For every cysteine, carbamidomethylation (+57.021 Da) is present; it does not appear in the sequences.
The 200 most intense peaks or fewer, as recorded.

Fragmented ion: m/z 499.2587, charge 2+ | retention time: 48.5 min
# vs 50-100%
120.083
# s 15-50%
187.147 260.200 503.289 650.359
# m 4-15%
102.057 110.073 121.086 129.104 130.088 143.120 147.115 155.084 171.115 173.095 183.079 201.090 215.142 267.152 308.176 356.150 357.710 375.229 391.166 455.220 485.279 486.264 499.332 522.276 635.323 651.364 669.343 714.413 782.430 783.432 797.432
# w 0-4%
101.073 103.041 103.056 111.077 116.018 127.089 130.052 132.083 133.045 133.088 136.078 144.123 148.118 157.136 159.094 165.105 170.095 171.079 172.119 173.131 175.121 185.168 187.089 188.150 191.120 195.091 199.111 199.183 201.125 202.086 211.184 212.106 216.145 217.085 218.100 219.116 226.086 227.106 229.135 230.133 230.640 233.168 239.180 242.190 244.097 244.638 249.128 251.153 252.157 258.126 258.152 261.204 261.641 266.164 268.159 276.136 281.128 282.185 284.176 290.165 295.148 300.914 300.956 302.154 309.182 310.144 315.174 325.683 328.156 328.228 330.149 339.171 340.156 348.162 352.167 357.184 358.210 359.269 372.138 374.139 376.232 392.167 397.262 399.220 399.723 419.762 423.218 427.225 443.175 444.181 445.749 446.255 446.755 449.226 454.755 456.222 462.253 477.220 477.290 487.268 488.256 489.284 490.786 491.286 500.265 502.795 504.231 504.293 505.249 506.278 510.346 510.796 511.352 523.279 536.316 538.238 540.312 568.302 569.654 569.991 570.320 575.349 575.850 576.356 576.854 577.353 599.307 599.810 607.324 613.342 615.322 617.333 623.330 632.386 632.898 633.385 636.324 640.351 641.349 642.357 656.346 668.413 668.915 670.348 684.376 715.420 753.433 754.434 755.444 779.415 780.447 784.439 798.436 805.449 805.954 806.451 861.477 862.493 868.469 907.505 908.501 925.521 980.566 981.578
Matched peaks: 147.12 is y1 +K | 260.20 is y2 +L | 375.23 is y3 +D | 503.29 is y4 +Q | 650.36 is y5 +F | 325.68 is y5^2+ | 797.43 is y6 +F | 399.22 is y6^2+ | 868.47 is y7 +A | 201.09 is b2 +EA | 348.16 is b3 +F | 129.10 is y1-H2O | 130.09 is y1-NH3 | 242.19 is y2-H2O | 485.28 is y4-H2O | 486.26 is y4-NH3 | 779.42 is y6-H2O | 183.08 is b2-H2O | 330.15 is b3-H2O | 477.22 is b4-H2O | 102.06 is a1 | 173.10 is a2 | 191.12 is int AF-CO | 219.12 is int AF | 244.10 is int QD | 267.15 is int FF-CO | 276.14 is int FQ | 295.15 is int FF | 357.18 is int QDL | 391.17 is int FQD | 538.24 is int FFQD | 101.07 is imm Q | 120.08 is imm F | 121.09 is imm F isotope | 148.12 is y1 isotope | 261.20 is y2 isotope | 268.16 is int FF-CO isotope | 376.23 is y3 isotope | 392.17 is int FQD isotope | 399.72 is y6^2+ isotope | 487.27 is y4-NH3 isotope | 504.29 is y4 isotope | 651.36 is y5 isotope | 798.44 is y6 isotope
Plausible peptides:
#1 EAFFQDLK (prob. 0.99)
Modifications: none | Molecular formula: C47H68N10O14 | Calculated monoisotopic mass: 996.4916 Da | Error: +11.2 ppm | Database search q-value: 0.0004 | Organism: Carnobacterium divergens

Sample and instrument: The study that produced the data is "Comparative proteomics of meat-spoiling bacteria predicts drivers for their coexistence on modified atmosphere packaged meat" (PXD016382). The sample: material: bacterial cells; medium: meat simulation medium; time: exponential growth phase. Proteins were proteolysed with trypsin. Instrument and fragmentation method: Q Exactive HF-X, HCD.